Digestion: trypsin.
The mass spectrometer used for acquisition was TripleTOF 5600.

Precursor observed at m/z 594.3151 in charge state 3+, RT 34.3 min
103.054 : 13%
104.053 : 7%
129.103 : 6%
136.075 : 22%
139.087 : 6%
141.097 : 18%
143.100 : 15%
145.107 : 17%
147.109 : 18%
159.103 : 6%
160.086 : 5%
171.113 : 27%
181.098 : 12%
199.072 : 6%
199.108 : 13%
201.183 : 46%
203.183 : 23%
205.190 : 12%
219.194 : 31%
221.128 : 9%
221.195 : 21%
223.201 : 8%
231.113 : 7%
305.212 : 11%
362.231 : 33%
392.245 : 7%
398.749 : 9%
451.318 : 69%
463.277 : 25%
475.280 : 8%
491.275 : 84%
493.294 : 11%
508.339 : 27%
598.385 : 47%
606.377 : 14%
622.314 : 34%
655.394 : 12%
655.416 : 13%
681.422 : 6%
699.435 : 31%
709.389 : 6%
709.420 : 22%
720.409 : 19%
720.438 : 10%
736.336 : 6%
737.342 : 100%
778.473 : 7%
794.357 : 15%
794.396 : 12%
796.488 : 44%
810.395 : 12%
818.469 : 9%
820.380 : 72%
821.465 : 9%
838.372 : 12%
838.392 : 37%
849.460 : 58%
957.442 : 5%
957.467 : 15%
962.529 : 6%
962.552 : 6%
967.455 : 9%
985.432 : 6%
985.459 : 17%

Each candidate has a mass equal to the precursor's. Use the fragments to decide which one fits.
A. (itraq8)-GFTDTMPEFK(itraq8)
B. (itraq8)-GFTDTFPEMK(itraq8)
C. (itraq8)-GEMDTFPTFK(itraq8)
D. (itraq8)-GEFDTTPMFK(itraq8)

C.

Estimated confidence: confident
Ion assignments: {"y1 +K(itraq8)": 451.318, "y2 +F": 598.385, "y3 +T": 699.435, "y4 +P": 796.488, "y4^2+": 398.749, "b1 +(itraq8)-G": 362.231, "b2 +E": 491.275, "b3 +M": 622.314, "b4 +D": 737.342, "b5 +T": 838.392, "b6 +F": 985.459, "y3-H2O": 681.422, "y4-H2O": 778.473, "b5-H2O": 820.380, "b6-H2O": 967.455, "a2": 463.277, "a5": 810.395, "a6": 957.467, "PT-CO internal": 171.113, "PT-H2O internal": 181.098, "PT internal": 199.108, "M immonium": 104.053, "tag ion": 305.212}